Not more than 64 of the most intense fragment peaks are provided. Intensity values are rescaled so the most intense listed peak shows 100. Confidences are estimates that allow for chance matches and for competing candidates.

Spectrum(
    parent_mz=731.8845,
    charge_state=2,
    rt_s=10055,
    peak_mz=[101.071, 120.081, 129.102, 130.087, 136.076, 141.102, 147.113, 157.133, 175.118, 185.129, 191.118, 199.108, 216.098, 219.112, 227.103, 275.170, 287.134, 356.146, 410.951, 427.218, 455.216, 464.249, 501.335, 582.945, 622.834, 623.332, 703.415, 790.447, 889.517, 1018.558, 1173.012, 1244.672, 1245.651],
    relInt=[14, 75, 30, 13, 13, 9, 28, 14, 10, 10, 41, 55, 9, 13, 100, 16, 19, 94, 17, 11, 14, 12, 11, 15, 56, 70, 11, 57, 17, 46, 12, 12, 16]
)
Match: FAPEEVSAMILQK
Confidence: 99%
Formula: C66H107N15O20S; Calculated monoisotopic mass: 1461.7538 Da; Explained intensity: 81%; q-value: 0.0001; Precursor neutral mass: 1461.754 Da; Order not fixed by the main ion series: F1-A2, P3-E4, A8-M9
Annotated peaks: y1 147.113 | y2 275.170 | y4 501.335 | y6 703.415 | y7 790.447 | y8 889.517 | y9 1018.558 | y11²⁺ 622.834 | b2 219.112 | y1-H2O 129.102 | y1-NH3 130.087 | a2 191.118 | internal-PE-CO 199.108 | internal-PE 227.103 | internal-PEE 356.146 | internal-PEEV 455.216 | Q immonium 101.071 | F immonium 120.081 | y11²⁺ 13C 623.332

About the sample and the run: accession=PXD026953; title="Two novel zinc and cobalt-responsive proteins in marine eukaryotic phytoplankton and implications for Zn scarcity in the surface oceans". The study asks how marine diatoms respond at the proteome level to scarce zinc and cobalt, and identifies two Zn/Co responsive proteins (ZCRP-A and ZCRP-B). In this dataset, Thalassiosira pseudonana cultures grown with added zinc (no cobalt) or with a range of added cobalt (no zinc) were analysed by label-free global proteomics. Sample conditions: organism: Thalassiosira pseudonana; strain: CCMP1335; material: whole cells; treatment: zinc added (no cobalt); time: log phase; medium: EDTA-buffered trace metal seawater medium. The proteins had been digested by trypsin. Acquired on Q Exactive.